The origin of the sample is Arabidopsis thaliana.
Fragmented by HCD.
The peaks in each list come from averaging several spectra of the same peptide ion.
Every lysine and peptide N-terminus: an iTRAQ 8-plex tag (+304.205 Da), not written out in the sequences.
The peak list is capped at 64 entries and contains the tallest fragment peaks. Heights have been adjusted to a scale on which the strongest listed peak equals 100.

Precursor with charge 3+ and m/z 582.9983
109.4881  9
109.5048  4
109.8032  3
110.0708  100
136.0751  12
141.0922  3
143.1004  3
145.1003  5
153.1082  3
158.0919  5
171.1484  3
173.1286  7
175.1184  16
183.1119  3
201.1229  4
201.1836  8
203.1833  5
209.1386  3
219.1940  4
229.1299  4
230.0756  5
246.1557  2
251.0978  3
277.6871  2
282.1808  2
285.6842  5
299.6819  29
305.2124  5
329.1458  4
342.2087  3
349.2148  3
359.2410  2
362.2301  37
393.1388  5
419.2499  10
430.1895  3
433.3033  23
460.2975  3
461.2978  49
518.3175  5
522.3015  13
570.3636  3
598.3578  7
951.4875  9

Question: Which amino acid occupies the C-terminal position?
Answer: Arginine (R)

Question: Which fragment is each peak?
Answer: 110.0708 immonium H, 136.0751 immonium Y, 158.0919 y1-17, 173.1286 int(VT-28), 175.1184 y1, 183.1119 int(VT-18), 201.1229 int(VT), 229.1299 y2-17, 230.0756 int(ND), 246.1557 y2, 299.6819 b3^2, 305.2124 whole tag, 329.1458 int(VND), 342.2087 y3-17, 349.2148 b4^2, 359.2410 y3, 362.2301 b1, 393.1388 int(NDY), 430.1895 int(TVND), 433.3033 a2, 461.2978 b2, 522.3015 y4, 570.3636 a3, 598.3578 b3, 951.4875 y8

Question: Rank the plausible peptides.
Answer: GVHVVTVNDYLAR (prob. 0.99)

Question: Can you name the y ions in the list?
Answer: y1, y2, y3, y4 and y8.

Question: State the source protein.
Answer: Protein translocase subunit SECA1, chloroplastic (SECA1, Q9SYI0), residues 199 to 211.

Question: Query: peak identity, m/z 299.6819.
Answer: The signal at m/z 299.6819 corresponds to b3^2, namely the first 3 residues (GVH), charge 2+.

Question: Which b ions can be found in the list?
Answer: b1, b2, b3 and b4.